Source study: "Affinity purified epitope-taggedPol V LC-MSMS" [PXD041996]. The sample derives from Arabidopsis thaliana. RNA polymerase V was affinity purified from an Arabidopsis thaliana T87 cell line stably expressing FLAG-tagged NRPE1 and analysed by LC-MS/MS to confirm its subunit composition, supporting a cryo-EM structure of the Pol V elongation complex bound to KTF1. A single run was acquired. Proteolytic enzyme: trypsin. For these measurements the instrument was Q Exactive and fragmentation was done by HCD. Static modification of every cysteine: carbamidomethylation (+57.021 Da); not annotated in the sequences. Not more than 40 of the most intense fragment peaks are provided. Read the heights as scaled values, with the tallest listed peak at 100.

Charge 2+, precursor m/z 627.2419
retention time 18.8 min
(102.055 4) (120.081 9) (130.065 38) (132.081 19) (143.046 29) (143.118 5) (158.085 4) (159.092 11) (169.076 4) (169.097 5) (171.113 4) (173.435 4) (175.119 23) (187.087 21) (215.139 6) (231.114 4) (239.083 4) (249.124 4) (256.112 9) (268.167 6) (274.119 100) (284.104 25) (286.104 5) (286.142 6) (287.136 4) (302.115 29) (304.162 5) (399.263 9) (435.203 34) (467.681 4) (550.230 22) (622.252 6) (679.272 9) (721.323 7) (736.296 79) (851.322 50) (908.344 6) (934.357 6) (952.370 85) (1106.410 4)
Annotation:
m/z 175.119: y1
m/z 304.162: y2
m/z 435.203: y3
m/z 550.230: y4
m/z 679.272: y5
m/z 736.296: y6
m/z 851.322: y7
m/z 952.370: y8
m/z 302.115: b2
m/z 287.136: y2-NH3
m/z 934.357: y8-H2O
m/z 467.681: y8-H2O++
m/z 284.104: b2-H2O
m/z 274.119: a2
m/z 102.055: Imm-E
m/z 159.092: Imm-W
Best hit: DWTDGEDMER
Probability correct: 99%
Chemical formula: C50H72N14O22S; Intensity explained: 69%; Bond coverage: 8 of 9; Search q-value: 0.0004; Neutral mass: 1252.469 Da